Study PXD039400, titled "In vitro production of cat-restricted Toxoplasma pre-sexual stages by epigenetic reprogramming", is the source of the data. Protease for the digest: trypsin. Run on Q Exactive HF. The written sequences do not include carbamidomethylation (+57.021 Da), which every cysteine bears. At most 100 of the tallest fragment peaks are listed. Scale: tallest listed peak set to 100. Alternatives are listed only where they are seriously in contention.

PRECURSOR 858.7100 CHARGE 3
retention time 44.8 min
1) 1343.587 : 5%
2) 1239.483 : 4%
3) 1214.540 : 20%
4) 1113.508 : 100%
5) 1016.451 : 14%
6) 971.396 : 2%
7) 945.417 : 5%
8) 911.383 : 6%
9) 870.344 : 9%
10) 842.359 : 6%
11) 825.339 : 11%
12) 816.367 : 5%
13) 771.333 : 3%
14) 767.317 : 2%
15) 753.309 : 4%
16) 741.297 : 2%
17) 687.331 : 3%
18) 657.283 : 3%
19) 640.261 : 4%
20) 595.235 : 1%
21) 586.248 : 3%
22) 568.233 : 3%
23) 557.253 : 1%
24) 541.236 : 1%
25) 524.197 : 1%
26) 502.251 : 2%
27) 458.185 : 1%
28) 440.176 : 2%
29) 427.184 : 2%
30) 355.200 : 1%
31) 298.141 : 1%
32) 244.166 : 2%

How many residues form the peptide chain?
Its length is 24 residues.

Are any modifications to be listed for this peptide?
No.

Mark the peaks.
244.166 y2, 298.141 int. PAE, 355.200 y3-H2O, 427.184 int. PAEE, 440.176 b4-H2O, 458.185 b4, 502.251 y4, 557.253 y10++, 568.233 b5-H2O, 586.248 b5, 640.261 b6-NH3, 657.283 b6, 687.331 y6, 753.309 b7-H2O, 771.333 b7, 816.367 y7, 825.339 b8-NH3, 842.359 b8, 911.383 b9-H2O, 945.417 y8, 1016.451 y9, 1113.508 y10, 1214.540 y11, 1343.587 y12

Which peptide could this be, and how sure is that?
QAEEQANASQSSETPAEENAEEPK
Reliability: confident, 99%

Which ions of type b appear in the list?
b4, b5, b6, b7 and b8.

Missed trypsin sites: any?
Missed sites: 0.

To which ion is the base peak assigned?
m/z 1113.508 = y10; the last 10 residues (PAEENAEEPK), charge 1+.